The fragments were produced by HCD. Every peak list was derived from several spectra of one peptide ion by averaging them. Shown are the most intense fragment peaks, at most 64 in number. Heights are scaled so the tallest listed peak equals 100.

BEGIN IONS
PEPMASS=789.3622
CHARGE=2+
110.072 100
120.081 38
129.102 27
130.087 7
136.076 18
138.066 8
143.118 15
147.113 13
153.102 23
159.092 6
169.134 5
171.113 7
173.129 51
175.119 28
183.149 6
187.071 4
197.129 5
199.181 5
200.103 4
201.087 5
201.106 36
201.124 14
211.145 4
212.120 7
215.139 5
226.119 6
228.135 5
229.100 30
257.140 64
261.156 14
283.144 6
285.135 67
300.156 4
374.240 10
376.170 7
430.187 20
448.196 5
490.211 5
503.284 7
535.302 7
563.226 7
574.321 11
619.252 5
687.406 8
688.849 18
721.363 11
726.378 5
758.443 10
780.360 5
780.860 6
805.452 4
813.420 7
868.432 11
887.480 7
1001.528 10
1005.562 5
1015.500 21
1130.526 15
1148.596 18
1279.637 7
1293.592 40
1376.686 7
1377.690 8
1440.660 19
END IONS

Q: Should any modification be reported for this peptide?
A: The answer is no.

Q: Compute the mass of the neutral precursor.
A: 1576.710 Da [(m/z − 1.00728) × 2].

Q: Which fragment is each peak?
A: [(175.119, "y1+ +R"), (535.302, "y4+ +NVF"), (721.363, "y6+ +GE"), (868.432, "y7+ +F"), (1015.500, "y8+ +F"), (1130.526, "y9+ +D"), (1293.592, "y10+ +Y"), (1440.660, "y11+ +F"), (285.135, "b2+ +HF"), (448.196, "b3+ +Y"), (563.226, "b4+ +D"), (430.187, "b3-H2O+"), (257.140, "a2+"), (780.360, "parent-H2O++"), (187.071, "GE internal"), (110.072, "imm H"), (120.081, "imm F"), (136.076, "imm Y"), (780.860, "parent-H2O++ isotope")]

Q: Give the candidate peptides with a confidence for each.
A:
1. HFYDFFGENVFR - secure

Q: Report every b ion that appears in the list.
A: b2, b3 and b4.

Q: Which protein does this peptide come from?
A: Constitutive ornithine decarboxylase (speC, P21169), residues 137 to 148.

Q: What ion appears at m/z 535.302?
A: The ion observed at m/z 535.302 is y4+. It represents the last 4 residues (NVFR), charge 1+.

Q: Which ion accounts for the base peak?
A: The ion observed at m/z 110.072 is imm H. It represents the immonium ion of histidine.